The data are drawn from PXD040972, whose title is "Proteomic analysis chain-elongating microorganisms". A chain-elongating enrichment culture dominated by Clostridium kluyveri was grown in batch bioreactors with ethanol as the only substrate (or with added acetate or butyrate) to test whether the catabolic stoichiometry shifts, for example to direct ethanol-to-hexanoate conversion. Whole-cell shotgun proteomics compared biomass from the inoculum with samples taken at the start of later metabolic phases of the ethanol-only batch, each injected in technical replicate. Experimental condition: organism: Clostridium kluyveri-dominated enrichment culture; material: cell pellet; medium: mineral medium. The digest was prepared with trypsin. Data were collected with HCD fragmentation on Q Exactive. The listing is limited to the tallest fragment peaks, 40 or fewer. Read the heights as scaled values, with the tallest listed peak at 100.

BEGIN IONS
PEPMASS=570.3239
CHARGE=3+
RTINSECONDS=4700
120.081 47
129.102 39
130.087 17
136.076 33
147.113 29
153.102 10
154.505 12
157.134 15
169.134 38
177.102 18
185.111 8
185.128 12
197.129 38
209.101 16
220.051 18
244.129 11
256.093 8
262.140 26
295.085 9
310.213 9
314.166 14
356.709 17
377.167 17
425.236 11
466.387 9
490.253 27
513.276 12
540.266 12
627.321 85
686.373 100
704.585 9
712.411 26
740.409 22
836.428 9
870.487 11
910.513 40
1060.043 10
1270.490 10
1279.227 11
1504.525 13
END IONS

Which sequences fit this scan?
{"IRENNIVAIPVIDDK": "near certain, 99%"}

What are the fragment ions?
147.113 = y1 +K, 262.140 = y2 +D, 377.167 = y3 +D, 490.253 = y4 +I, 686.373 = y6 +PV, 870.487 = y8 +AI, 513.276 = b4, 627.321 = b5 +N, 314.166 = b5 2+, 740.409 = b6 +I, 910.513 = b8 +VA, 129.102 = y1-H2O, 130.087 = y1-NH3, 244.129 = y2-H2O, 712.411 = a6, 157.134 = int AI-CO, 169.134 = int PV-CO, 185.128 = int AI, 197.129 = int PV, 310.213 = int IPV, 425.236 = int PVID, 540.266 = int PVIDD

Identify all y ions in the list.
y1, y2, y3, y4, y6 and y8.

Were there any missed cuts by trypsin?
Cleavage was missed after R2, for a total of 1.

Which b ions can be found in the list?
b4, b5, b6 and b8.

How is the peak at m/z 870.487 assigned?
The ion observed at m/z 870.487 is y8. It represents the last 8 residues (AIPVIDDK), charge 1+.